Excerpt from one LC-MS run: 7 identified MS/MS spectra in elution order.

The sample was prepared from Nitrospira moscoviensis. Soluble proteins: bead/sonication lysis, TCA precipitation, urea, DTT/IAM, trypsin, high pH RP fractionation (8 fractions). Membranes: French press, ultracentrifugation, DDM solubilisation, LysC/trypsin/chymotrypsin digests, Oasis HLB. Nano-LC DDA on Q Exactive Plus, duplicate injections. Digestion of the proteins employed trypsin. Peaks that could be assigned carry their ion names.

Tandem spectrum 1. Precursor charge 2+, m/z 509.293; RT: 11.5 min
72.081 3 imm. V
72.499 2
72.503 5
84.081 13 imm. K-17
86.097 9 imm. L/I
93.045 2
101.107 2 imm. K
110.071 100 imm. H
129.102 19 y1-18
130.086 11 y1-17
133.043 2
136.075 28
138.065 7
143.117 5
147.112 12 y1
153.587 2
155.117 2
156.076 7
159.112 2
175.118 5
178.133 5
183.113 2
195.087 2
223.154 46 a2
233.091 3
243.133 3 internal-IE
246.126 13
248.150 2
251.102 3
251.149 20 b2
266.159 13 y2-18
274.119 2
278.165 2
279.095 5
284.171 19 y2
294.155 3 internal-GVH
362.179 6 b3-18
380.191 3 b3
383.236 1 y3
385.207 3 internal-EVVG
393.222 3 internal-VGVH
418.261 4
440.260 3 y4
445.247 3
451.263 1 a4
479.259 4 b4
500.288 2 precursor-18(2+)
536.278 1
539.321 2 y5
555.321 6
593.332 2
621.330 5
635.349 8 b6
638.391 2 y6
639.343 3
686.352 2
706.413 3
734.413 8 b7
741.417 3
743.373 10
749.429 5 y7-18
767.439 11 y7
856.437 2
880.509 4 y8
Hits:
1. HIEVVGVHK | 0.99
Explained intensity: 69%

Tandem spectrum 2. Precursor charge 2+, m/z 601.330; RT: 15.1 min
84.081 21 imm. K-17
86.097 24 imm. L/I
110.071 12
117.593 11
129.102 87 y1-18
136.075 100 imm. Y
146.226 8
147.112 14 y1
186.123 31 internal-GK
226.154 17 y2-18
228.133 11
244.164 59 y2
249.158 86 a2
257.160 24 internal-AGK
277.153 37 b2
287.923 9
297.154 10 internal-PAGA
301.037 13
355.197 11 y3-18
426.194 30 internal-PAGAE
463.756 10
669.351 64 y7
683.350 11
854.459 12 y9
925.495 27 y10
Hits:
1. YLAGKPAGAEPK | 0.90
Explained intensity: 88%

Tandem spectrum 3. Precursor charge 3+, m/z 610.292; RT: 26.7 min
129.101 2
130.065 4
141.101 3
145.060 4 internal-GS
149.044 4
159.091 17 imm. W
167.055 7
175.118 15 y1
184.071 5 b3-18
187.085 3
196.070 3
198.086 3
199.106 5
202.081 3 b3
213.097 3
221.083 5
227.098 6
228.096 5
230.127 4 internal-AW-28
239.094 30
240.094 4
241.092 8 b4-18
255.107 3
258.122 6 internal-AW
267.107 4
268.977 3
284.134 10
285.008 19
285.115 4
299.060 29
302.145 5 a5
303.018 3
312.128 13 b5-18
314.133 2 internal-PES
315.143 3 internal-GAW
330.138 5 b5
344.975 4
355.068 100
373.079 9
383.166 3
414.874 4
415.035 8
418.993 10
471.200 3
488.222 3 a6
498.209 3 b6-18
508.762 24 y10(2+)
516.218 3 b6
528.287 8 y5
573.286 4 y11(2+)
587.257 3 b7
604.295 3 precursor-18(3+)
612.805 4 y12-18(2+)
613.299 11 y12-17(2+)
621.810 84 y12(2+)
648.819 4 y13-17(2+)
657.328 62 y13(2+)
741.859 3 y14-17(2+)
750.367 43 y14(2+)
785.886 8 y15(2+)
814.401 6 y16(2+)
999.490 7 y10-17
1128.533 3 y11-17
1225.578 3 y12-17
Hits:
1. GGSGAWAPESGTSRPNAAR | 0.99
Explained intensity: 56%

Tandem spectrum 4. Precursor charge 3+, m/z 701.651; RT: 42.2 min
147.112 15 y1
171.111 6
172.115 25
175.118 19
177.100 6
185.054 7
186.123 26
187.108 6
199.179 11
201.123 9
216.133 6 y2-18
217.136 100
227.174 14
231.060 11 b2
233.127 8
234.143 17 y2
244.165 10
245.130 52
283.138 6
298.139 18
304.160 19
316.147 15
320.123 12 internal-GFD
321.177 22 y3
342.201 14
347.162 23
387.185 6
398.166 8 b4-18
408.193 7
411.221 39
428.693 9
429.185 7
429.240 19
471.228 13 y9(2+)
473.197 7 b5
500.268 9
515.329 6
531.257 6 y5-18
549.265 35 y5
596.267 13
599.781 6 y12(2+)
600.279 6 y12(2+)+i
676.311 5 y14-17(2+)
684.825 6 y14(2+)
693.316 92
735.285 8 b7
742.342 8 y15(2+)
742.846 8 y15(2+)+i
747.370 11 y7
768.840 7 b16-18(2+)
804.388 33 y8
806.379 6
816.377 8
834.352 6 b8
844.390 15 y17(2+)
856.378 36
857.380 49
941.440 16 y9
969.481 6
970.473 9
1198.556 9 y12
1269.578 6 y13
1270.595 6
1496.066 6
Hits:
1. DDGKGFDVAAADHGPTPMSSK | 0.99
Explained intensity: 29%

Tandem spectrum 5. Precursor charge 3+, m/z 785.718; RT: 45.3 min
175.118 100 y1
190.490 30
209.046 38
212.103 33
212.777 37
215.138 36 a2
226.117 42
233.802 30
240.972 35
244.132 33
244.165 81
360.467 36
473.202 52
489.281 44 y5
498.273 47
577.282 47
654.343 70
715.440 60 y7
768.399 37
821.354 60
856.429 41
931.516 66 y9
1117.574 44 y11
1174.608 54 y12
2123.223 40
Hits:
1. LEEDGRTVSGHGADTDIITAAAR | 0.90
Explained intensity: 34%

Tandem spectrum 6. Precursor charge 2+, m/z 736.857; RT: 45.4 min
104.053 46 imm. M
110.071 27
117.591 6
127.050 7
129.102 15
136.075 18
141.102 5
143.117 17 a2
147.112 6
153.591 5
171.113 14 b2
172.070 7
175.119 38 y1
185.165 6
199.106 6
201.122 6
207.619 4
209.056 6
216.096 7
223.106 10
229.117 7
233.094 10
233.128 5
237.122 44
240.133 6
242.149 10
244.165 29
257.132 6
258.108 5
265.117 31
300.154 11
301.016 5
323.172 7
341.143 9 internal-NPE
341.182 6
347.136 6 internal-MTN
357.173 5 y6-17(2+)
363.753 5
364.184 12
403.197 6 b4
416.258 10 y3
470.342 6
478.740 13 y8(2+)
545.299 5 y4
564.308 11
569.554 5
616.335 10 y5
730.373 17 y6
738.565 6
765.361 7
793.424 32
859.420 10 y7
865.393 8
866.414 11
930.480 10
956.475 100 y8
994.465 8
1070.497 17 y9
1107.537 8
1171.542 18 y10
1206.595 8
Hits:
1. GLMTNPENAELQR | 0.99
Explained intensity: 42%

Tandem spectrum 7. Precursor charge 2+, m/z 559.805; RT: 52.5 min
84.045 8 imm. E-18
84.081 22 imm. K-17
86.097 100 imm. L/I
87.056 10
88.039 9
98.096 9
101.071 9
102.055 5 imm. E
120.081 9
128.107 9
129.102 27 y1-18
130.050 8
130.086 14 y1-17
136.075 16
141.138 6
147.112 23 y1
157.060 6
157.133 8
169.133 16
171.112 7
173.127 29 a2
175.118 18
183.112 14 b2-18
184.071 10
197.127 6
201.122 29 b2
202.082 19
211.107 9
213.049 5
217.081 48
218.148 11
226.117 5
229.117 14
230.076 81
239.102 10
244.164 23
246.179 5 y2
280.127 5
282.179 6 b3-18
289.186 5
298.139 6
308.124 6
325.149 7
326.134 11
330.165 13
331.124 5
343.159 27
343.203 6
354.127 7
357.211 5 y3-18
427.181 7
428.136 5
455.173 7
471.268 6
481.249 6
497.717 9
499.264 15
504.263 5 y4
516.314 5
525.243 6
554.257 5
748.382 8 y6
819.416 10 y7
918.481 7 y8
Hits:
1. VTVALMEEVK | 0.90
Explained intensity: 37%